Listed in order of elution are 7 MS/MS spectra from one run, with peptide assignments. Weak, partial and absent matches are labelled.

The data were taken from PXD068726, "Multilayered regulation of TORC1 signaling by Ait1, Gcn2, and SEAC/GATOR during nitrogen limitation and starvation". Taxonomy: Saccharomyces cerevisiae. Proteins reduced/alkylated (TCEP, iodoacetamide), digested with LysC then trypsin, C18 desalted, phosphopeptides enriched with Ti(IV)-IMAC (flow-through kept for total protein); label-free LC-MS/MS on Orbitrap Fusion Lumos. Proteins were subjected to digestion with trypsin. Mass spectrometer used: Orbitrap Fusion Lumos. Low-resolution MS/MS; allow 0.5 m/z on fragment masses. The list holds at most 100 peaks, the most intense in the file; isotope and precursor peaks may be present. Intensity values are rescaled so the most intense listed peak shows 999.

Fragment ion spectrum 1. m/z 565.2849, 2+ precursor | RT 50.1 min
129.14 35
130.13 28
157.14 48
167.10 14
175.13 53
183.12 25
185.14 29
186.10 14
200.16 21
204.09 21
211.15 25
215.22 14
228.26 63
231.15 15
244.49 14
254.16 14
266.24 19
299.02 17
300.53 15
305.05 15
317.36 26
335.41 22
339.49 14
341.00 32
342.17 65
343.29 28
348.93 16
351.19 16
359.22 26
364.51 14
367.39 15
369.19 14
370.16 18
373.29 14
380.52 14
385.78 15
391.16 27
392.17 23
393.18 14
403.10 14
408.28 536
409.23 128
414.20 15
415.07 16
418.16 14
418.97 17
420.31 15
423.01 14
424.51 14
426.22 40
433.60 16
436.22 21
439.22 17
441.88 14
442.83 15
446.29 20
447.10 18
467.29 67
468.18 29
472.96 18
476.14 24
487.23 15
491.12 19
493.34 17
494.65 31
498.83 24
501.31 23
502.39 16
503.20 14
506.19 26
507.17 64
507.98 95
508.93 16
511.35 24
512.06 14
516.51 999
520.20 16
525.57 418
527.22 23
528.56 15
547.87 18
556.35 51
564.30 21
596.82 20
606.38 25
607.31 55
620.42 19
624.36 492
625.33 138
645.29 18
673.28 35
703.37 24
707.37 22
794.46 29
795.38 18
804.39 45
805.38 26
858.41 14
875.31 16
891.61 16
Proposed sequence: RAPT(+79.97)PPAPSR (95%)
Molecular formula: C45H77N16O16P
Observed mass: 1128.555 Da
Stretches of unproven order: R1-A2, P3-T4, P6-A7, P8-S9
Annotation: 129.14 is a1 | 157.14 is y1-H2O | 175.13 is y1 | 200.16 is a2 | 211.15 is b2-NH3 | 228.26 is b2 | 359.22 is y3 | 408.28 is b4-H3PO4 | 409.23 is b4-H3PO4 iso1 | 506.19 is b4 | 516.51 is parent-H3PO4++ | 527.22 is y5 | 606.38 is y6-H2O | 607.31 is y6-NH3 | 624.36 is y6 | 625.33 is y6 iso1 | 673.28 is b7-H3PO4 | 707.37 is y7-H3PO4 | 804.39 is y8-H3PO4

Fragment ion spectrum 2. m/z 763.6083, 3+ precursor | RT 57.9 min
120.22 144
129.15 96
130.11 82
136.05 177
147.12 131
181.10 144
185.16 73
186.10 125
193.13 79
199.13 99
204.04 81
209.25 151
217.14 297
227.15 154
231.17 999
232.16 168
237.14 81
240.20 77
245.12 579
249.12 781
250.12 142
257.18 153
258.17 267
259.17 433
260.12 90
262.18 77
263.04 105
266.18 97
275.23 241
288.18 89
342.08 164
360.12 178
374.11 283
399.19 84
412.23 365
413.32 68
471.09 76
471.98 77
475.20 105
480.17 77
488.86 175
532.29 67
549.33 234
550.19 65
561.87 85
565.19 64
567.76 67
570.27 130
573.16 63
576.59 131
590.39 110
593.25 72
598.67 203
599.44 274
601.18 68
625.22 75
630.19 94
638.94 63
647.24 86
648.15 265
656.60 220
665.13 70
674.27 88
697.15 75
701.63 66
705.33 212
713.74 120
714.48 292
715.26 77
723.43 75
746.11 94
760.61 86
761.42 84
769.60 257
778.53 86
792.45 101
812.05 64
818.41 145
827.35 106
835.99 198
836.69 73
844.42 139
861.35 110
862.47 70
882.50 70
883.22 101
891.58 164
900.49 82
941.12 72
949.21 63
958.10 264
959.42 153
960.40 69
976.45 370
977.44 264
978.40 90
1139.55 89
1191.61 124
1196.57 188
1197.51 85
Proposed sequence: EFDEDEDDGYDS(+79.97)NEHHQK (99%)
Molecular formula: C90H122N25O44P
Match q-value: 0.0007
Observed mass: 2287.803 Da
Stretches of unproven order: E1-D5, E6-D7, G9-D11, N13-E14
Annotation: 120.22 is imm F | 136.05 is imm Y | 147.12 is y1 | 249.12 is a2 | 257.18 is y2-H2O | 258.17 is y2-NH3 | 259.17 is b2-H2O | 275.23 is y2 | 412.23 is y3 | 413.32 is y3 iso1 | 480.17 is y7++ | 532.29 is y4-NH3 | 549.33 is y4 | 550.19 is y4 iso1 | 648.15 is y10++ | 705.33 is y11++ | 778.53 is y13-H3PO4++ | 792.45 is y6 | 827.35 is y13++ | 835.99 is y14-H3PO4++ | 861.35 is y7-H3PO4 | 862.47 is y7-H3PO4 iso1 | 900.49 is y15-H3PO4++ | 958.10 is y16-H3PO4++ | 959.42 is y7 | 960.40 is y7 iso1 | 976.45 is y8-H3PO4 | 977.44 is y8-H3PO4 iso1 | 1139.55 is y9-H3PO4 | 1196.57 is y10-H3PO4 | 1197.51 is y10-H3PO4 iso1

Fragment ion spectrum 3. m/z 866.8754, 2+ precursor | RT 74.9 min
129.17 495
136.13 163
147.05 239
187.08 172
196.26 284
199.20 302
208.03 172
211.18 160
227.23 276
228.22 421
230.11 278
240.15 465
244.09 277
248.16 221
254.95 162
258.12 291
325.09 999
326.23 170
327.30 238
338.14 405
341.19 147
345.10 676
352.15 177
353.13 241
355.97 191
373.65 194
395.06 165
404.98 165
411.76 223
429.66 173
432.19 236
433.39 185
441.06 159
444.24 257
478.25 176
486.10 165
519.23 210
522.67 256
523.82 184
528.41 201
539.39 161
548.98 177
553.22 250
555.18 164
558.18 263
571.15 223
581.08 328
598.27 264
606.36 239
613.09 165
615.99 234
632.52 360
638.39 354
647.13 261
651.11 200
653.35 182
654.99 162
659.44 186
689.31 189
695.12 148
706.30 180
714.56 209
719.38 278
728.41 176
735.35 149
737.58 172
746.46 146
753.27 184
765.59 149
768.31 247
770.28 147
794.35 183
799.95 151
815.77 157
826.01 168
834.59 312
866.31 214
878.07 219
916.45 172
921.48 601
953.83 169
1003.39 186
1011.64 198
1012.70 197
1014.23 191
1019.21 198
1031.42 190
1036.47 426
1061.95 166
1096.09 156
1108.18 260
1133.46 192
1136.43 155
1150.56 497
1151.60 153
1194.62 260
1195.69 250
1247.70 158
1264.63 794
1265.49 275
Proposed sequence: SS(+79.97)TINNDSDSLSSPTK (55%) or S(+79.97)STINNDSDSLSSPTK (40%)
Observed mass: 1731.736 Da
Annotation for the first candidate: 129.17 is y1-H2O | 147.05 is y1 | 248.16 is y2 | 254.95 is b2 | 258.12 is b3-H3PO4 | 338.14 is b3-H2O | 345.10 is y3 | 355.97 is b3 | 432.19 is y4 | 519.23 is y5 | 555.18 is a5 | 632.52 is y6 | 689.31 is y13++ | 719.38 is y7 | 794.35 is b7-H2O | 834.59 is y8 | 916.45 is b9-H3PO4 | 921.48 is y9 | 1003.39 is b10-H3PO4 | 1036.47 is y10 | 1150.56 is y11 | 1151.60 is y11 iso1 | 1264.63 is y12 | 1265.49 is y12 iso1

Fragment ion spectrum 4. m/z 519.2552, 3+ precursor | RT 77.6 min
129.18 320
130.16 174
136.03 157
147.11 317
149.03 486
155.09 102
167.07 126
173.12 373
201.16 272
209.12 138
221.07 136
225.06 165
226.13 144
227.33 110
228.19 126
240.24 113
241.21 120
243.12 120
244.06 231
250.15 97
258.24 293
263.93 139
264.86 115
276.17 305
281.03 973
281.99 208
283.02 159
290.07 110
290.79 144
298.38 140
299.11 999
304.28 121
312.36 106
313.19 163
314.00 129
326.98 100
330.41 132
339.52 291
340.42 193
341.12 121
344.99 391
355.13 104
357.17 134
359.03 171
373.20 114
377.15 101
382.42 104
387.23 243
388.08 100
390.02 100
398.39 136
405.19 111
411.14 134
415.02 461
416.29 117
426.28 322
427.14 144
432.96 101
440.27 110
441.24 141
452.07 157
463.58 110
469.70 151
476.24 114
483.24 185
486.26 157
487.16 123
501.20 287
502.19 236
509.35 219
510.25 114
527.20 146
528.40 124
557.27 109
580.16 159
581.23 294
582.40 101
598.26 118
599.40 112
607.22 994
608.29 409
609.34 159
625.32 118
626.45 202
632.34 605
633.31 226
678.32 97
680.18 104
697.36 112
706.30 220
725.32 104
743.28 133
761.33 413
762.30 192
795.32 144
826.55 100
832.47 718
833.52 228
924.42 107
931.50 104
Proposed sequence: SRS(+79.97)LTVAELNEEK (85%) or S(+79.97)RSLTVAELNEEK (15%)
Molecular formula: C61H107N18O27P
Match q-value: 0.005
Observed mass: 1554.744 Da
Stretches of unproven order: S1-R2, L4-T5, L9-N10
Annotation for the first candidate: 129.18 is y1-H2O | 147.11 is y1 | 244.06 is b2 | 276.17 is y2 | 313.19 is b3-H3PO4 or b5++ | 387.23 is y3-H2O | 398.39 is b7++ | 405.19 is y3 | 411.14 is b3 | 426.28 is b4-H3PO4 | 501.20 is y4-H2O | 607.22 is b5-H2O | 608.29 is b5-H2O iso1 | 625.32 is b5 | 632.34 is y5 | 633.31 is y5 iso1 | 697.36 is b7-H3PO4 | 761.33 is y6 | 762.30 is y6 iso1 | 795.32 is b7 | 832.47 is y7 | 833.52 is y7 iso1 | 924.42 is b8 | 931.50 is y8

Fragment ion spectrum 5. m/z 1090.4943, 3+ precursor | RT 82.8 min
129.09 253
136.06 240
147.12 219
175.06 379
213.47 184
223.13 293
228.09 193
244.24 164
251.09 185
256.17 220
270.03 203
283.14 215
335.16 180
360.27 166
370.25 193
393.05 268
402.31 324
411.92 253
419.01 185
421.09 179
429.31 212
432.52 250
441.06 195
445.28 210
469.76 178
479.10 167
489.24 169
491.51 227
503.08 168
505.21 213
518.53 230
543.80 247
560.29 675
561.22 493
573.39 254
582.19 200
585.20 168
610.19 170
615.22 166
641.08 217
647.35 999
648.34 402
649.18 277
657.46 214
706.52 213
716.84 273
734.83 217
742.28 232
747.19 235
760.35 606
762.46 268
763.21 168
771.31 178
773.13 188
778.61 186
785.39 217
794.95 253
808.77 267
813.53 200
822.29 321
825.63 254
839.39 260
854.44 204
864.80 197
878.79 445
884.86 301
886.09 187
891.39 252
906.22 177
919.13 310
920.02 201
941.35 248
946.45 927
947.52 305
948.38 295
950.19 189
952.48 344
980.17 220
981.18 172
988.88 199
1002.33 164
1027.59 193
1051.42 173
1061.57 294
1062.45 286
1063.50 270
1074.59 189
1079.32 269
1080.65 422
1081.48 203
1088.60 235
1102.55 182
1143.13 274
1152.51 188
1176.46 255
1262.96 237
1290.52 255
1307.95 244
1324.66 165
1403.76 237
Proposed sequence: KMGEYNDLQPSSSSNNNNNNDGELSGTNLR (90%)
Molecular formula: C129H205N43O55S
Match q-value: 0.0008
Observed mass: 3268.461 Da
Stretches of unproven order: K1-P10, S11-N20, G22-E23, G26-T27, N28-L29
Annotation: 136.06 is imm Y | 175.06 is y1 | 402.31 is y3 | 560.29 is y5 | 647.35 is y6 | 648.34 is y6 iso1 | 760.35 is y7 | 946.45 is y9 | 947.52 is y9 iso1 | 1051.42 is a9 | 1061.57 is y10 | 1176.46 is b10 | 1403.76 is y13 or y26-H2O++

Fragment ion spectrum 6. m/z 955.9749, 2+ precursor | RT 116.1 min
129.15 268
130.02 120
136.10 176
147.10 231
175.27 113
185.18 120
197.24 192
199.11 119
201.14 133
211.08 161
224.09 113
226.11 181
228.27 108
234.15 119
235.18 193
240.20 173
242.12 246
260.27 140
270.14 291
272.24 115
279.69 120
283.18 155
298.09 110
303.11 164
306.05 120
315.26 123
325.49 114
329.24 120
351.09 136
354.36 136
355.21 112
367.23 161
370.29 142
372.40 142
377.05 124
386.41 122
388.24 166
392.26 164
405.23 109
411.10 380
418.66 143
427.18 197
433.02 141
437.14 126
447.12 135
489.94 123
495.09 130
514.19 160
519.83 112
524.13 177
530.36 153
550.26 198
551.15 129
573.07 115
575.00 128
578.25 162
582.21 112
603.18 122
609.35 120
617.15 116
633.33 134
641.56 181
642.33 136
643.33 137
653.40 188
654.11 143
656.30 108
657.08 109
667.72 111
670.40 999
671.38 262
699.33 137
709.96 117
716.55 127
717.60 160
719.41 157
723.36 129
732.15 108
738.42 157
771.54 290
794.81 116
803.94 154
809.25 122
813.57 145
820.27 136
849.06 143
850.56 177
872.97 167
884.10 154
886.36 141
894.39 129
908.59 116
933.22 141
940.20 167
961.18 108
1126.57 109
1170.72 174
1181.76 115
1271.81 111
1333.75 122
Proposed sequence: IPSS(+79.97)IYGDNLTPANQIK (75%) or IPS(+79.97)SIYGDNLTPANQIK (20%)
Observed mass: 1909.935 Da
Annotation for the first candidate: 129.15 is y1-H2O | 136.10 is imm Y | 147.10 is y1 | 211.08 is b2 | 260.27 is y2 | 270.14 is a3 | 298.09 is b3 | 367.23 is b4-H3PO4 | 370.29 is y3-H2O | 388.24 is y3 | 447.12 is b4-H2O | 550.26 is a5 | 578.25 is b5 | 643.33 is b6-H3PO4 | 653.40 is y6-NH3 | 670.40 is y6 | 671.38 is y6 iso1 | 723.36 is b6-H2O | 771.54 is y7 | 1170.72 is y11 | 1333.75 is y12

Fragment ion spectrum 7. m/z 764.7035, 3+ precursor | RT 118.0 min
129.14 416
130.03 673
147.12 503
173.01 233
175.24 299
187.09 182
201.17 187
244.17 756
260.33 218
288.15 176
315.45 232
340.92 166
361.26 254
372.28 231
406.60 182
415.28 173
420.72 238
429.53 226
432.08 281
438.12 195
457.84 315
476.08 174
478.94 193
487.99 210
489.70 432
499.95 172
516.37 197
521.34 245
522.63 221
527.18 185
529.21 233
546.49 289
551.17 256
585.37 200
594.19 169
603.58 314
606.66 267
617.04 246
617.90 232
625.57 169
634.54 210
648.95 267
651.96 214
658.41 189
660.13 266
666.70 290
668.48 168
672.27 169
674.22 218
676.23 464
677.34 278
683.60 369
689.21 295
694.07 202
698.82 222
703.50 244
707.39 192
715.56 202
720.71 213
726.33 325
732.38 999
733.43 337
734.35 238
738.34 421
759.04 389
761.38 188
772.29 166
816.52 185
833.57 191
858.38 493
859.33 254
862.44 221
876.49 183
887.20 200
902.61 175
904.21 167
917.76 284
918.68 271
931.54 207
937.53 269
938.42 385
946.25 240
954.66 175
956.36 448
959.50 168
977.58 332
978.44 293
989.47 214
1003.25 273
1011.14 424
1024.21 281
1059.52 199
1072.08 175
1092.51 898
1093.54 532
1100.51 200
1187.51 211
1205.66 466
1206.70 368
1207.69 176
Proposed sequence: ERSSS(+79.97)FISILDDETRDTLK (60%) or ERSS(+79.97)SFISILDDETRDTLK (20%) or ERS(+79.97)SSFISILDDETRDTLK (10%)
Observed mass: 2291.089 Da
Annotation for the first candidate: 129.14 is y1-H2O | 147.12 is y1 | 187.09 is b3++ | 260.33 is y2 | 361.26 is y3 | 529.21 is b5-H3PO4 | 603.58 is y10++ | 658.41 is b11++ | 660.13 is y11++ | 676.23 is b6-H3PO4 | 703.50 is y12++ | 732.38 is parent-H3PO4+++ | 733.43 is y6 | 759.04 is parent-H2O+++ | 833.57 is y14++ | 862.44 is y7 | 876.49 is b8-H3PO4 | 956.36 is b8-H2O | 959.50 is y8-H2O | 977.58 is y8 | 989.47 is b9-H3PO4 | 1092.51 is y9 | 1093.54 is y9 iso1 | 1205.66 is y10 | 1206.70 is y10 iso1